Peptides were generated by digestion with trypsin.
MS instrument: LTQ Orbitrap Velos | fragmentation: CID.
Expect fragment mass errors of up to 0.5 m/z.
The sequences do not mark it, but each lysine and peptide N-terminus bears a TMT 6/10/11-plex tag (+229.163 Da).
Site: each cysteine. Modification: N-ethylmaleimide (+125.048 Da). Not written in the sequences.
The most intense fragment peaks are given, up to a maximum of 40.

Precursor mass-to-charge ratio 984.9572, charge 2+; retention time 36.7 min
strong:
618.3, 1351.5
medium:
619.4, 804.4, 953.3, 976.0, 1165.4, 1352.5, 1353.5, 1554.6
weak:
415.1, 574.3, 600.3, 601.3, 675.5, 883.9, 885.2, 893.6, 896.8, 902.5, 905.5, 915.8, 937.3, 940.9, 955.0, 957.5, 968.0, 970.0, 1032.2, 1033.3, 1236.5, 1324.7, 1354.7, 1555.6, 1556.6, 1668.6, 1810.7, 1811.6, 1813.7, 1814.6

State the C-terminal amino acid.
Arginine (R).

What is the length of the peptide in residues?
The peptide is 15 residues long.

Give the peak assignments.
618.3 (y6), 937.3 (y9 +GFD), 1165.4 (y10 +C), 1554.6 (y13 +PYE), 1668.6 (y14 +N), 415.1 (b2 +AN), 804.4 (b5 +PYE), 1032.2 (b6 +C), 1236.5 (b8 +GF), 1351.5 (b9 +D), 600.3 (y6-H2O), 574.3 (y10-H2O^2), 976.0 (prec-H2O^2), 619.4 (y6 isotope), 1352.5 (b9 isotope), 1555.6 (y13 isotope)

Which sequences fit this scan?
ANPYECGFDPTSSAR
Chance of being right: 0.99

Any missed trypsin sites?
No missed cleavages.

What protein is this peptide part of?
NADH-ubiquinone oxidoreductase chain 3 (mt-Nd3, P03899), residues 34 to 48; number of other genes with the same peptide: 1.

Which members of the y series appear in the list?
y6, y9, y10, y13 and y14.

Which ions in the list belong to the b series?
b2, b5, b6, b8 and b9.